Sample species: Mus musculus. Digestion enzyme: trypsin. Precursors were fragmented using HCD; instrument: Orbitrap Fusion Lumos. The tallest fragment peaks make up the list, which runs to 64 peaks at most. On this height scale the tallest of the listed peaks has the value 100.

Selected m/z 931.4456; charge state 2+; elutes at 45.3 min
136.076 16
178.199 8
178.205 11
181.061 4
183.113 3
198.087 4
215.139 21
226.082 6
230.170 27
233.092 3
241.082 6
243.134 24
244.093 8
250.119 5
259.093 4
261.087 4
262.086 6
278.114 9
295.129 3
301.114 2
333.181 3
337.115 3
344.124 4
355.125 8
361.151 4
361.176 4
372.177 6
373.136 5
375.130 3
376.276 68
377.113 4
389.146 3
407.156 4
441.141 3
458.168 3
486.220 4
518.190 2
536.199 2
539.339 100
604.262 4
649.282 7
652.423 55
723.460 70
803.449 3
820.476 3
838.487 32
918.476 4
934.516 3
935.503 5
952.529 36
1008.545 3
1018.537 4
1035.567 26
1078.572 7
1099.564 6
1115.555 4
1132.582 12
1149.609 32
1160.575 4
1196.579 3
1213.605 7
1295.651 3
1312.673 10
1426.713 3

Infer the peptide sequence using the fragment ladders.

The 2+ precursor ion, m/z 931.4456, has neutral mass 1860.877 Da.

Stepping through the y ions from the C-terminus, beginning from water plus a proton (19.018):
y1 376.276: +357.258 = K(+229.16)
y2 539.339: +163.063 = Y
y3 652.423: +113.084 = L/I
y4 723.460: +71.037 = A
y5 838.487: +115.027 = D
y6 952.529: +114.042 = N
y7 1099.564: +147.035 = M(+15.99)
y8 1213.605: +114.041 = N
Last y -> MH+ (whole peptide): 648.28 = residues left unassigned

b series from the N-terminal end, starting value H+ (1.007):
b2 243.134: +242.127 = a gap that fits E + L/I (order open)
b3 372.177: +129.043 = E
b4 486.220: +114.043 = N
b5 649.282: +163.062 = Y

Sequence with mass gaps: [242.127]ENYNM(+15.99)NDALYK(+229.16). Any L could be I.

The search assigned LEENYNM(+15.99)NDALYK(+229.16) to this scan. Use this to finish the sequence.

Gap 242.127 -> LE (242.127)
The peptide's calculated mass is 1860.877 Da.

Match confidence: 0.99
Peak labels: Y immonium = 136.08 | a2 = 215.14 | internal EN-H2O = 226.08 | intact tag = 230.17 | internal EE-H2O = 241.08 | b2 = 243.13 | internal EN = 244.09 | internal NY-CO = 250.12 | internal EE = 259.09 | internal NM(+15.99) = 262.09 | internal NY = 278.11 | internal NDA = 301.11 | internal EEN-H2O = 355.13 | b3 = 372.18 | internal EEN = 373.14 | y1 = 376.28 | internal M(+15.99)ND = 377.11 | internal ENY-H2O = 389.15 | internal ENY = 407.16 | b4 = 486.22 | internal EENY = 536.20 | y2 = 539.34 | b5 = 649.28 | y3 = 652.42 | y4 = 723.46 | y5-H2O = 820.48 | y5 = 838.49 | y6-H2O = 934.52 | y6-NH3 = 935.50 | y6 = 952.53 | y7-CH4SO = 1035.57 | y7 = 1099.56 | y8-CH4SO = 1149.61 | y8-NH3 = 1196.58 | y8 = 1213.61 | y9-CH4SO = 1312.67 | y10-CH4SO = 1426.71